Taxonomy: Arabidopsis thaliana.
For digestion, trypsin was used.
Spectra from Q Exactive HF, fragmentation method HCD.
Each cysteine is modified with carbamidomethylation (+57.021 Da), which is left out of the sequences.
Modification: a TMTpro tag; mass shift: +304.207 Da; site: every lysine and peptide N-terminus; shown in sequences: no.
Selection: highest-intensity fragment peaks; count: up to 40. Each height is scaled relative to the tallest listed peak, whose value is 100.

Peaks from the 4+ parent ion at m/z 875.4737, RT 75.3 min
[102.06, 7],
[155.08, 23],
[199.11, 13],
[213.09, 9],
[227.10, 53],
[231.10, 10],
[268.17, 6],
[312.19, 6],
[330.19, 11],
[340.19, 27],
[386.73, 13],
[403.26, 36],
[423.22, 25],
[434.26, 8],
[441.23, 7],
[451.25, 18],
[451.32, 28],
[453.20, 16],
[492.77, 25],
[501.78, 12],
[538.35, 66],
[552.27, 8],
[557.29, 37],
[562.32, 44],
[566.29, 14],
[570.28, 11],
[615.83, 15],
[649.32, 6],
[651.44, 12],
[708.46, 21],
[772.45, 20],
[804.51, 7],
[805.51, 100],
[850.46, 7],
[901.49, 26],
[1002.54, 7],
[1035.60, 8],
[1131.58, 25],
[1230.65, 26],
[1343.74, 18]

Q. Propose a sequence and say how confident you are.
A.
1. EQPLETEVILNEQAPEPEITEPGISK (near certain, 99%)

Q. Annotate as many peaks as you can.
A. {"y1": 451.32, "y2": 538.35, "y3": 651.44, "y4": 708.46, "y5": 805.51, "y5++": 403.26, "y7": 1035.60, "b1": 434.26, "b2": 562.32, "b4": 772.45, "b5": 901.49, "b6": 1002.54, "b7": 1131.58, "b8": 1230.65, "b9": 1343.74, "int. PG": 155.08, "int. PE-CO": 199.11, "int. ET-H2O": 213.09, "int. PE": 227.10, "int. ET": 231.10, "int. PGI": 268.17, "int. PLE": 340.19, "int. PLET": 441.23, "int. PEPE": 453.20, "int. PLETE": 570.28, "imm. E": 102.06}

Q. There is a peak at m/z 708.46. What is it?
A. The peak at m/z 708.46 belongs to y4, i.e. the last 4 residues (GISK), charge 1+.